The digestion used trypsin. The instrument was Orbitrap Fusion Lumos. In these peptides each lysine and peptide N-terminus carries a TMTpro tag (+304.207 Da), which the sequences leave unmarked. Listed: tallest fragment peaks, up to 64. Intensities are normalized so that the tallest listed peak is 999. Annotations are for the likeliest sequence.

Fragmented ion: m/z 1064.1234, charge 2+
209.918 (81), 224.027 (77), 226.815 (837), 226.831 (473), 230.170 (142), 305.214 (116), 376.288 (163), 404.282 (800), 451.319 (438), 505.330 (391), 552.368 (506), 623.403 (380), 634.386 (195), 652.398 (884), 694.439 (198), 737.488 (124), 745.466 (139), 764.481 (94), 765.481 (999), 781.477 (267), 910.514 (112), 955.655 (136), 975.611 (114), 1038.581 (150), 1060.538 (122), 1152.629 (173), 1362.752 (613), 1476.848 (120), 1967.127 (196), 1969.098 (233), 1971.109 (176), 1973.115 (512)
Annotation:
  451.319 y1+ +K
  552.368 y2+ +T
  623.403 y3+ +A
  694.439 y4+ +A
  781.477 y5+ +S
  910.514 y6+ +E
  1038.581 y7+ +Q
  1362.752 y10+ +PIN
  404.282 b1+ +V
  505.330 b2+ +T
  652.398 b3+ +F
  765.481 b4+ +L
  975.611 b6+ +PI
  634.386 b3-H2O+
  376.288 a1+
  737.488 a4+
  305.214 whole tag
Candidate: VTFLPINQESAATK (confident)
Modified residues: only the fixed ones
Formula: C84[13C]14H161N19[15N]4O28
Precursor error: +4.2 ppm
Intensity explained: 65%
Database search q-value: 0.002
Measured neutral mass: 2126.232 Da
Order taken from the database: P5-I6